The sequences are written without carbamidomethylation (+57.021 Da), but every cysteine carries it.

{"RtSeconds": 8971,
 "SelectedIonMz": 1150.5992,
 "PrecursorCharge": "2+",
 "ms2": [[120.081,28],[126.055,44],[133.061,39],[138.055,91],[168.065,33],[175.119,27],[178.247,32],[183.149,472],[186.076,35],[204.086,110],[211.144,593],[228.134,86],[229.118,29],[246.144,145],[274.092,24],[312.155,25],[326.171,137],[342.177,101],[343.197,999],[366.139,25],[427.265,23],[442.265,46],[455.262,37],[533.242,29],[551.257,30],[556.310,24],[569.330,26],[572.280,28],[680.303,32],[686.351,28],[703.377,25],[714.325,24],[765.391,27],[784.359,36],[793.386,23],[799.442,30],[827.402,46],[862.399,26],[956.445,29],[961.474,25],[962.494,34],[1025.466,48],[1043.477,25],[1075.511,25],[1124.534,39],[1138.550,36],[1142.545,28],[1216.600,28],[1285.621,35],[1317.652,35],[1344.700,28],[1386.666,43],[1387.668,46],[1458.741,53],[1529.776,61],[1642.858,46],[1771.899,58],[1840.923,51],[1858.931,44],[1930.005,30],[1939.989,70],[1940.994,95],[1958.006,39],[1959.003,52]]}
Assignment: LNNLTFLYLDHNALESVPLN - 99%
Elemental formula: C105H162N26O32; Calculated mass: 2299.1848 Da; Share of listed intensity explained: 75%; Bonds covered: 14 of 19; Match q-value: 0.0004; Order not shown by the fragments: L1-N2, L7-H11
Explained peaks: [(343.197, "y3"), (211.144, "int PL"), (183.149, "int PL-CO"), (246.144, "y2"), (326.171, "y3-NH3"), (342.177, "b3"), (1940.994, "b17-H2O isotope"), (228.134, "b2"), (1939.989, "b17-H2O"), (1529.776, "b13"), (1771.899, "b15"), (1458.741, "b12"), (1959.003, "b17 isotope"), (1840.923, "b16-H2O"), (1642.858, "b14"), (442.265, "y4"), (1858.931, "b16"), (1958.006, "b17"), (133.061, "y1"), (455.262, "b4"), (962.494, "b8-NH3"), (1930.005, "a17"), (799.442, "b7-NH3"), (229.118, "y2-NH3"), (686.351, "b6-NH3"), (1344.700, "b11"), (120.081, "imm F"), (765.391, "b13^2"), (703.377, "b6"), (556.310, "b5"), (427.265, "a4")]

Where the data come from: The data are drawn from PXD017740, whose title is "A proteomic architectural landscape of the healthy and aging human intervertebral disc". This one is from Homo sapiens. The sample: material: intervertebral disc; extract: 4M guanidine hydrochloride extract, tryptic peptides; fraction: high pH reversed-phase fraction 2. Enzyme used for proteolysis: trypsin. Instrument and fragmentation method: Orbitrap Fusion Lumos, HCD.